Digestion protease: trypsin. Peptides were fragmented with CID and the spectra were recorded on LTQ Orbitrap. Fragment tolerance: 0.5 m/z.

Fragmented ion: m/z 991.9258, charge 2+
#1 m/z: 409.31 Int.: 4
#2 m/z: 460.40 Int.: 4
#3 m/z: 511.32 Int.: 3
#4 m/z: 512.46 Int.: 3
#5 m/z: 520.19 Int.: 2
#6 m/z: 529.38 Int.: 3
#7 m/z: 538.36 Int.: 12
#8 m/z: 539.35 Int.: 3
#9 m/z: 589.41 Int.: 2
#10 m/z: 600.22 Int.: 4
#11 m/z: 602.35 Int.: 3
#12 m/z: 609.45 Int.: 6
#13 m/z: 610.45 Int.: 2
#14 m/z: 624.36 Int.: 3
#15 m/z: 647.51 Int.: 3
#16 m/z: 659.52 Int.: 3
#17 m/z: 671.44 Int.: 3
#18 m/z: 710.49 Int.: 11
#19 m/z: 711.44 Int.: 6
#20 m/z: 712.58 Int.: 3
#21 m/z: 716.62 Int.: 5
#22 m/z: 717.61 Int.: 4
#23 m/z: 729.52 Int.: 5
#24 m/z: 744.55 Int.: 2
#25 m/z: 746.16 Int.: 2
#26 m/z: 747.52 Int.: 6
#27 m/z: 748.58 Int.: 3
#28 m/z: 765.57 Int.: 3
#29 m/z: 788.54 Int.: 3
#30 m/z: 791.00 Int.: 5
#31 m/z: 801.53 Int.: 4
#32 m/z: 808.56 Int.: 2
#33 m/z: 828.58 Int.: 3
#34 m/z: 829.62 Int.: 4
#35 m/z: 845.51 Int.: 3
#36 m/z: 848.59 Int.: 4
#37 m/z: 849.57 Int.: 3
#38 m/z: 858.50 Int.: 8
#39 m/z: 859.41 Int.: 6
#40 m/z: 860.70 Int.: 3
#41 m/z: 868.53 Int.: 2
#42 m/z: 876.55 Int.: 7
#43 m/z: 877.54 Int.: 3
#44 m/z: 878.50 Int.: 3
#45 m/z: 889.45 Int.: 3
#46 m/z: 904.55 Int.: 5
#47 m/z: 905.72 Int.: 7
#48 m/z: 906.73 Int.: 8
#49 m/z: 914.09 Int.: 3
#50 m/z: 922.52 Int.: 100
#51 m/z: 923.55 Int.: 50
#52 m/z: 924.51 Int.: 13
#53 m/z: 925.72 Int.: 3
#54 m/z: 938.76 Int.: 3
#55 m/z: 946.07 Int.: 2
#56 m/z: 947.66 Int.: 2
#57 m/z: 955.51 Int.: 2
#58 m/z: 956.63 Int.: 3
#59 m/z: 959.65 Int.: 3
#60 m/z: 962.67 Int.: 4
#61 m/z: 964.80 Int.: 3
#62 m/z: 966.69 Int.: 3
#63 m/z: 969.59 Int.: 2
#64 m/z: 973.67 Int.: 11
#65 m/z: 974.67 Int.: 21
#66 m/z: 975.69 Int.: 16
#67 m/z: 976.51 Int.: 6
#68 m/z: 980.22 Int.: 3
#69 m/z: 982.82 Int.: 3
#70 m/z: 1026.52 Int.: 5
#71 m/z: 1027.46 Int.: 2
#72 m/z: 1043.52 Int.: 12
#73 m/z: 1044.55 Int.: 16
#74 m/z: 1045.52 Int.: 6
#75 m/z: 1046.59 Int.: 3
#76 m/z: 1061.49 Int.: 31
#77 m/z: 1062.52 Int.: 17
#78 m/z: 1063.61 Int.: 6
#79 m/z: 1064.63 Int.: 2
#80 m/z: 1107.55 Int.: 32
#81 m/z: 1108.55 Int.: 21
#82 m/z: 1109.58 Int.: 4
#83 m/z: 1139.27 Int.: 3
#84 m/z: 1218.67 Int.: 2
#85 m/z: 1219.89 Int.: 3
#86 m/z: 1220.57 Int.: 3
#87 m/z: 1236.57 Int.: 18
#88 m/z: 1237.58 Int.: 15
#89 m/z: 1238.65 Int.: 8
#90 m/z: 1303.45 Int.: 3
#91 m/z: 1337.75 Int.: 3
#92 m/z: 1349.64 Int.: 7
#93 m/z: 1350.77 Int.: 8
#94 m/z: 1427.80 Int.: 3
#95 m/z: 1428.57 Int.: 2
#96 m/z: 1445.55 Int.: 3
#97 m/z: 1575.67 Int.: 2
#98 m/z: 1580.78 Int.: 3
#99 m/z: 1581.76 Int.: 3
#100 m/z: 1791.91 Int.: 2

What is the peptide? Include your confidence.
TADDGC(pam)LENAPDTAEFSR, probability 90%

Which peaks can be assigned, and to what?
y8	922.52
y8 iso1	923.55
y10	1107.55
b10	1061.49
y10 iso1	1108.55
y11	1236.57
b10 iso1	1062.52
b10-NH3	1044.55
y11 iso1	1237.58
b10-H2O	1043.52
y4	538.36
y6	710.49
y12 iso1	1350.77
b8-H2O	858.50
y12	1349.64
b8	876.55
b10-NH3 iso1	1045.52
y5	609.45
y6 iso1	711.44
y8-H2O	904.55
y3	409.31
b8 iso1	877.54
y14	1580.78
y14 iso1	1581.76
y4 iso1	539.35
y5 iso1	610.45
y11-H2O	1218.67